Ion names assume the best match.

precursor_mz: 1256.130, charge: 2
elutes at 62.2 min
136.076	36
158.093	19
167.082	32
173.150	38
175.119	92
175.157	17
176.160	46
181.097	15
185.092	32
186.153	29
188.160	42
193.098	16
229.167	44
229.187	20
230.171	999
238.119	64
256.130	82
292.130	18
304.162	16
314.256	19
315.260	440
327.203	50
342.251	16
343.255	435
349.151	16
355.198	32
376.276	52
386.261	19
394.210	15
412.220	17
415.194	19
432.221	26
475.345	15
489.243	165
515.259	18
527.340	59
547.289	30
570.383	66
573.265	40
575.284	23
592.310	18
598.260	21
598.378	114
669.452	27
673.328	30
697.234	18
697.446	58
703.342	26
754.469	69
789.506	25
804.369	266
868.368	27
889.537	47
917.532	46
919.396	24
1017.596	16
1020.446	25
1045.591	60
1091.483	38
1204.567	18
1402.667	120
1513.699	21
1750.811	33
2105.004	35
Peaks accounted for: 230.171 is whole tag, 315.260 is a1, 343.255 is b1, 804.369 is y7-CH4SO, 1402.667 is y13-CH4SO, 598.378 is b4, 175.119 is y1, 256.130 is PSA internal, 754.469 is b6, 570.383 is a4, 238.119 is PSA-H2O internal, 1045.591 is b8, 527.340 is b3, 697.446 is b5, 889.537 is a7, 917.532 is b7, 1091.483 is y10-CH4SO, 136.076 is Y immonium, 2105.004 is y20-CH4SO, 1750.811 is y16-CH4SO, 355.198 is PSAV internal, 669.452 is a5, 868.368 is y7, 432.221 is y3, 1020.446 is y9-CH4SO, 919.396 is y8-CH4SO, 575.284 is PSAVGY internal, 158.093 is y1-NH3, 415.194 is y3-NH3, 1204.567 is y11-CH4SO, 412.220 is PSAVG internal, 304.162 is y2, 349.151 is GYQ internal, 1017.596 is a8
Candidates:
* (tmt)-IPSAVGYQPTLATDM(ox)GTMQER (weak)
* (tmt)-IPSAVGYQPTLATDMGTM(ox)QER (very weak)
The site of the modification is ambiguous.
Protein: ATP synthase F(1) complex catalytic subunit beta, mitochondrial (Atp5f1b, P56480) | Location: 325-345 | Precursor neutral mass: 2510.245 Da

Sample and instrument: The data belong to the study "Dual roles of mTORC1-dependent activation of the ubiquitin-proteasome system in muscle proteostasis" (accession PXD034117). Derived from Mus musculus. Recorded for this sample: material: skeletal muscle. The protease used was trypsin. What were the spectra measured on? Q Exactive HF.